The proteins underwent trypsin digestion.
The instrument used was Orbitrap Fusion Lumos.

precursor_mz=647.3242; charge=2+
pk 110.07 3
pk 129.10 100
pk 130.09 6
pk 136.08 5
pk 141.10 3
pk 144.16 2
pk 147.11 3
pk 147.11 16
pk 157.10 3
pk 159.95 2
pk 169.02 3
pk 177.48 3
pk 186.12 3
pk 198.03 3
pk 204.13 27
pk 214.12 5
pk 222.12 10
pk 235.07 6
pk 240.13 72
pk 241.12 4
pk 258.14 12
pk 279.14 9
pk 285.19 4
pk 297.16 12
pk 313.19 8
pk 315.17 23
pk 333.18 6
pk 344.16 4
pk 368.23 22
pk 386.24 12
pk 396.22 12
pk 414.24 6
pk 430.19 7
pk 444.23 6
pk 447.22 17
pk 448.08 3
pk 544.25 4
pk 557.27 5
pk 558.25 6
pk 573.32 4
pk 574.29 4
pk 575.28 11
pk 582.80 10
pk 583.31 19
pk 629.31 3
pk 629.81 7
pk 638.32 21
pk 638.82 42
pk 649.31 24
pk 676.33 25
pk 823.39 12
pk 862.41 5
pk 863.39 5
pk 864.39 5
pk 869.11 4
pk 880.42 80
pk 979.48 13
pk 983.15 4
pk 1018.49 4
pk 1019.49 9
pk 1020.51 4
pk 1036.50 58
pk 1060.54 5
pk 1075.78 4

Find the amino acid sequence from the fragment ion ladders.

The precursor's neutral mass is 1292.634 Da, given m/z 647.3242 and charge 2+.

For the y series, read from the C-terminus and start from water plus a proton (19.018):
y1 147.11: +128.09 = K
y2 204.13: +57.02 = G
y3 333.18: +129.05 = E
y4 447.22: +114.04 = N
y5 575.28: +128.06 = Q
y6 676.33: +101.05 = T
y7 823.39: +147.06 = F
y8 880.42: +57.03 = G
y9 979.48: +99.06 = V
y10 1036.50: +57.02 = G
From: last y ion; to: whole peptide (MH+); difference: 257.14 = a gap (could be E + K, or R + T, in either order)

With a proton (1.007) as the starting point, the b ladder from the N-terminus reads:
b2 258.14: +257.13 = a gap (could be A + W, or E + K, or R + T, in either order)
b3 315.17: +57.03 = G
b4 414.24: +99.07 = V

Putting the steps together: <gap 257.13>GVGFTQNEGK. This is not a full sequence.

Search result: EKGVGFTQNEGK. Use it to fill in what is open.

257.13: EK, 257.138 by calculation
Total: 1292.636 Da calculated, 1292.634 Da from the precursor.

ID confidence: 0.99
Assignments:
* 147.11 = y1
* 204.13 = y2
* 333.18 = y3
* 447.22 = y4
* 575.28 = y5
* 676.33 = y6
* 823.39 = y7
* 880.42 = y8
* 979.48 = y9
* 1036.50 = y10
* 582.80 = y11^2+
* 258.14 = b2
* 315.17 = b3
* 414.24 = b4
* 129.10 = y1-H2O
* 130.09 = y1-NH3
* 186.12 = y2-H2O
* 430.19 = y4-NH3
* 557.27 = y5-H2O
* 558.25 = y5-NH3
* 862.41 = y8-H2O
* 863.39 = y8-NH3
* 1018.49 = y10-H2O
* 1019.49 = y10-NH3
* 574.29 = y11-NH3^2+
* 240.13 = b2-H2O
* 241.12 = b2-NH3
* 297.16 = b3-H2O
* 396.22 = b4-H2O
* 386.24 = a4
* 638.32 = prec-H2O^2+
* 157.10 = internal GV
* 214.12 = internal GVG
* 285.19 = internal KGV
* 344.16 = internal TQN
* 864.39 = y8-NH3 isotope